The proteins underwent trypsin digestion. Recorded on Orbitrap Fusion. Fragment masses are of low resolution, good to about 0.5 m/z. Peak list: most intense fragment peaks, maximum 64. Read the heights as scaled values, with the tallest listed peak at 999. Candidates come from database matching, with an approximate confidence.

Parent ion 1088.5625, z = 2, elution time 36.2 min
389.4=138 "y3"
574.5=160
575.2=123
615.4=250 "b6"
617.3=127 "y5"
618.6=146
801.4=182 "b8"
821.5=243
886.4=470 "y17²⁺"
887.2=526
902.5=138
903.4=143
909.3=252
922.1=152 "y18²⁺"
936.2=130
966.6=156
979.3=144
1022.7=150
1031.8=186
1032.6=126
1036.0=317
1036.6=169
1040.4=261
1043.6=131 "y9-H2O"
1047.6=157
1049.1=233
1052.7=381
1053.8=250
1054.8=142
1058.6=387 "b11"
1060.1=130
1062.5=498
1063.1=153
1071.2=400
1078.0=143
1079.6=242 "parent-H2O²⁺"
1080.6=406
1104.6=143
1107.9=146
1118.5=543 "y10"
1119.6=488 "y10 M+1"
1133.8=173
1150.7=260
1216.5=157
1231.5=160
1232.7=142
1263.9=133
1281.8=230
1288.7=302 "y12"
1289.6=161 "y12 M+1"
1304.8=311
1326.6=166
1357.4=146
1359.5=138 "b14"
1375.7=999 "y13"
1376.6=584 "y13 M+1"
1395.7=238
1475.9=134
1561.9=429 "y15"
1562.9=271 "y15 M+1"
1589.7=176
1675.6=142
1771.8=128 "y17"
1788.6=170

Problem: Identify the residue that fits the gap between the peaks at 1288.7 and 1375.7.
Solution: Peak-to-peak difference 87.0; matches serine (S), residue mass 87.0.

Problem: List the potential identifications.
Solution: FGEAPISVSGIGEDTVDLTIR
Conf.: 99%

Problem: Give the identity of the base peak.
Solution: For m/z 1375.7, the assignment is y13: the last 13 residues (SGIGEDTVDLTIR), charge 1+.